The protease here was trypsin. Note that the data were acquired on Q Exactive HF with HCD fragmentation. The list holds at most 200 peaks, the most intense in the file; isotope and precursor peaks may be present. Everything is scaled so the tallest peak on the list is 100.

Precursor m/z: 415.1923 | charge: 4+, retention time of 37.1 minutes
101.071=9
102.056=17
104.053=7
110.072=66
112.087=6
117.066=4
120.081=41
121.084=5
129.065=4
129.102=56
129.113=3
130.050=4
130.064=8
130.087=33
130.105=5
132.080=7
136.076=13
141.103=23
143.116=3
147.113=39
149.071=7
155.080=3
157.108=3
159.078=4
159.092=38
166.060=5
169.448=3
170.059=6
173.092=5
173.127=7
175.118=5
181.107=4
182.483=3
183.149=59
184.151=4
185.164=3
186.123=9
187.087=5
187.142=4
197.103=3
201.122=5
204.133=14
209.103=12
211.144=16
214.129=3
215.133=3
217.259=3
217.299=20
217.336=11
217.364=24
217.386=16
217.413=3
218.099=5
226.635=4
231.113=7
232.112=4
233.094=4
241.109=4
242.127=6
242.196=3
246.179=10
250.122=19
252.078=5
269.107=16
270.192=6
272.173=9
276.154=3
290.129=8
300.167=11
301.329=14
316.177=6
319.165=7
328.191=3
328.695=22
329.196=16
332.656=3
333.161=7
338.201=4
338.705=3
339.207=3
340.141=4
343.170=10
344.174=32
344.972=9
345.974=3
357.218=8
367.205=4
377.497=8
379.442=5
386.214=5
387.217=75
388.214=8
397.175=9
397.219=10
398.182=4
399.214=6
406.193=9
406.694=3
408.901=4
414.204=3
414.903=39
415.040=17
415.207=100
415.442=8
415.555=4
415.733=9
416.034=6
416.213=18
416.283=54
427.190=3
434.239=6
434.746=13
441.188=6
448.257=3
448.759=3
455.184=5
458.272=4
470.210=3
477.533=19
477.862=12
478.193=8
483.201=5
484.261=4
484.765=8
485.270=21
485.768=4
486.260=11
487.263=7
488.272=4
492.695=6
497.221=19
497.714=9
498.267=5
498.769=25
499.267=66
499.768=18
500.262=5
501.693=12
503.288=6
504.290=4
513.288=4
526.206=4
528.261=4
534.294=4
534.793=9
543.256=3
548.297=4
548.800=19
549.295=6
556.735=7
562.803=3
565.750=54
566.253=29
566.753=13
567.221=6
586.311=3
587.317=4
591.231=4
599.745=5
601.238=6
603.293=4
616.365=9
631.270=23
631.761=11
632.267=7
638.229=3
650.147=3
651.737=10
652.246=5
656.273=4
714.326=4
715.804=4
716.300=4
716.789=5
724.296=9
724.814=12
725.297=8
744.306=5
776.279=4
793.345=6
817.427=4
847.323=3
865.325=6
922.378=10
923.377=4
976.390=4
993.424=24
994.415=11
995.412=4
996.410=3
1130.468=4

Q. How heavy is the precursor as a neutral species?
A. 1656.740 Da = 4 × (m/z − 1.00728).

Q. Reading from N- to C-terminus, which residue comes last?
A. Lysine, K.

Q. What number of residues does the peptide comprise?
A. Length: 13 residues.

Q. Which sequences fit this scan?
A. PIWMHAEEREECK
Probability correct: 0.99
Other candidates: none found

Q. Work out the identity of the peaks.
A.
imm E	102.056
imm M	104.053
imm H	110.072
imm R-NH3	112.087
y1-H2O	129.102
imm R	129.113
y1-NH3	130.087
y1	147.113
imm W	159.092
a2	183.149
a2 isotope	184.151
b2	211.144
y2-H2O	232.112
y2-NH3	233.094
y2	250.122
y5++	332.656
b5++	333.161
int MHA	340.141
y9+++	377.497
y6++	397.175
b3	397.219
b10+++	427.190
int WMH	455.184
b11+++	470.210
y11+++	483.201
y8++	497.221
b8++	497.714
a4	500.262
b4	528.261
y9-H2O++	556.735
y9++	565.750
y9++ isotope	566.253
y9++ 2nd isotope	566.753
y10++	631.270
y11-NH3++	715.804
y11-NH3++ isotope	716.300
y11++	724.296
y6	793.345
y7	922.378
y7 isotope	923.377
y8-NH3	976.390
y8	993.424
y9	1130.468

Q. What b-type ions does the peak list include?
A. b2, b3, b4, b5, b8, b10 and b11.

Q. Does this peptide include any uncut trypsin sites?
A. Cleavage was missed after R9, for a total of 1.